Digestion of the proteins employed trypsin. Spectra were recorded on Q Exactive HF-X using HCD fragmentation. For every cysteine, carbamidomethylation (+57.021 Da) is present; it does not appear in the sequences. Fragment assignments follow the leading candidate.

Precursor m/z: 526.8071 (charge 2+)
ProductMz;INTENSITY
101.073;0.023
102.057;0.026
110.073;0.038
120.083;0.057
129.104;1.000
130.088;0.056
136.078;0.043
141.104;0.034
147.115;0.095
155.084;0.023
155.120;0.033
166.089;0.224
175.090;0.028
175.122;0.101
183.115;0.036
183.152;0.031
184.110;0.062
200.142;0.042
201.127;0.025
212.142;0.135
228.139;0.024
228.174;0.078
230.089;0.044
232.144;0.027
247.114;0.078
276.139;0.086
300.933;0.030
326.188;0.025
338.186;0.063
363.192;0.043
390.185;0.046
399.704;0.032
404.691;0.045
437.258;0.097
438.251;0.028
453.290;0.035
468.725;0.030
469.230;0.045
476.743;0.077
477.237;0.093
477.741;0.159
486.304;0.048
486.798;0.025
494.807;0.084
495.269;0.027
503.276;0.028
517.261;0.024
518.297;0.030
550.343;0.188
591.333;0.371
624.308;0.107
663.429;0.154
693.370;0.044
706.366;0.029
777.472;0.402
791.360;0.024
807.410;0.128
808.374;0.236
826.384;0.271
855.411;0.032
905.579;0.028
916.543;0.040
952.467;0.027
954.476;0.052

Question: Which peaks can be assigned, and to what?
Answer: y6 = 777.472, y4 = 550.343, y5 = 663.429, b2-CH4SO = 212.142, y1 = 175.122, y3 = 437.258, b2 = 276.139, precursor-CH4SO++ = 494.807, y2 = 338.186, b3 = 390.185, imm. Y = 136.078, y7++ = 453.290, precursor-NH3++ = 518.297, b4 = 503.276, y7 = 905.579, b3-CH4SO = 326.188

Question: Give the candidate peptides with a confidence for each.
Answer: M[Oxidation]KNIIVYR - 0.99

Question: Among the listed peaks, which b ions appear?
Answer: b2, b3 and b4.

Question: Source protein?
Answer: Bifunctional glyoxylate/hydroxypyruvate reductase B (CNY62_03675, A0A1D2LQ16, Brochothrix thermosphacta), residues 1 to 8 (not unique: other genes encoding it, 1).